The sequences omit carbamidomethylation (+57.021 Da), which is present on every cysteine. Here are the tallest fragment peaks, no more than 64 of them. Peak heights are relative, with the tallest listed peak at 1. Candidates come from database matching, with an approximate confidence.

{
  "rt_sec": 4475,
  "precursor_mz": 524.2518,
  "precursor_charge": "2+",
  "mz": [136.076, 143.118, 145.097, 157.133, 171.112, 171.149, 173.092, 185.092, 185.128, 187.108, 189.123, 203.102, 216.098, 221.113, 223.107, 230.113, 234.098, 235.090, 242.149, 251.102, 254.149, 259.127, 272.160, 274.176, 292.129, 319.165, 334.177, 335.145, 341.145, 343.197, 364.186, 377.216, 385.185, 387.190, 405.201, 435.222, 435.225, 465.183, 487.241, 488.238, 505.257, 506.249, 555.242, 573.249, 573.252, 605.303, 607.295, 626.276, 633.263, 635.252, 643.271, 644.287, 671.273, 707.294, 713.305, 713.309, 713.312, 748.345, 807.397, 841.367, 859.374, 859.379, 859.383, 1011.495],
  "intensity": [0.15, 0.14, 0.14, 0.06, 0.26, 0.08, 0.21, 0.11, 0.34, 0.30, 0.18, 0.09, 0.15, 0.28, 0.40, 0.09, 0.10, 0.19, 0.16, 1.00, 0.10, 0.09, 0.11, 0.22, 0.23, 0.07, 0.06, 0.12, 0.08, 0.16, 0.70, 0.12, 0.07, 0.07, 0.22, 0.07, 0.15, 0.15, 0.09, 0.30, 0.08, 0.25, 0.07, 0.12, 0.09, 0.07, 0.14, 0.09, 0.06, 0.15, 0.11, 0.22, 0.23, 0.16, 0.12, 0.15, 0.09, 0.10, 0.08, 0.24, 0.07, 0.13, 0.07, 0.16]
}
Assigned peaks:
a_2	145.097
y_2-H2O	171.112
b_2	173.092
y_2	189.123
b_3	230.113
b_4	343.197
y_4-NH3	387.190
b_6-H2O	555.242
b_6	573.252
b_7-H2O	626.276
b_7	644.287
b_8-H2O	713.309
b_9-H2O	841.367
b_9	859.379
Peptide matches: {"TAGLDDASQVA": "very strong"}
Modifications: none
Elemental formula: C42H70N12O19
Mass error: +1.0 ppm
Matched intensity: 20%
Bonds covered: 6 of 10
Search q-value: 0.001
Specificity: one end was not made by the enzyme
Residues whose order the peaks leave open: T1-A2, S8-Q9, V10-A11

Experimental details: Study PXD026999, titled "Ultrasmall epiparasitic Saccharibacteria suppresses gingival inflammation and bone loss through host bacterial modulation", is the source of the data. Species of origin: Schaalia odontolytica. The sample: material: cell wall; medium: brain heart infusion (BHI) broth; time: 24 h growth; extract: mutanolysin-released cell wall proteins. Protein digestion was performed with trypsin. Acquisition was done on Orbitrap Fusion.